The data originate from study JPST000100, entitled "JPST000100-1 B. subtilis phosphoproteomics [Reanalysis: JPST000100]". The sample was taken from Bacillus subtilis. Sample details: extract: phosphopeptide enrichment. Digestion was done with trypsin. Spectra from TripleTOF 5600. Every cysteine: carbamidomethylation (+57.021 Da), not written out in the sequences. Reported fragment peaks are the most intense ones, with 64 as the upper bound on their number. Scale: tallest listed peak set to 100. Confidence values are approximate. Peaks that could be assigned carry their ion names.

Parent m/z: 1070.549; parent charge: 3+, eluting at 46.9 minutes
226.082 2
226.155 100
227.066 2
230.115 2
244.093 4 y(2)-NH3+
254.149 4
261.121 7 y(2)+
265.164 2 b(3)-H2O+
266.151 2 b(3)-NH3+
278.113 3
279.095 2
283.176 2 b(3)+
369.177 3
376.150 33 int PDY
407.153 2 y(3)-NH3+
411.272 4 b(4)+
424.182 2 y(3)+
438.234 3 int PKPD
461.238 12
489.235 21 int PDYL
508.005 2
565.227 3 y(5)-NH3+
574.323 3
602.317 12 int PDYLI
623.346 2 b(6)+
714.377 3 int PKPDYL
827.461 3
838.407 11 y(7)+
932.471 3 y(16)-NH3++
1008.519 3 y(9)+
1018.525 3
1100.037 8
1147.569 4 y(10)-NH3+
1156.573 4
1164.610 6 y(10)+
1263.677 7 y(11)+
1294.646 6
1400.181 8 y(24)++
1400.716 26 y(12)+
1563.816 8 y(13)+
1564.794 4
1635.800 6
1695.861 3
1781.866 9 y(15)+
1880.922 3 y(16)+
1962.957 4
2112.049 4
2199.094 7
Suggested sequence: GKPKPDYLISTEVSMYHVRAVKQGTYNQ (prob. 0.90)
Modifications: none
Formula: C143H225N39O43S
Calculated mass: 3208.6339 Da
Explained intensity: 51%
Bond coverage: 13 of 27
Protein match: Heme-degrading monooxygenase HmoA (hmoA, O31534)
Residues: 81-108
Taxon: Bacillus subtilis
Precursor neutral mass: 3208.625 Da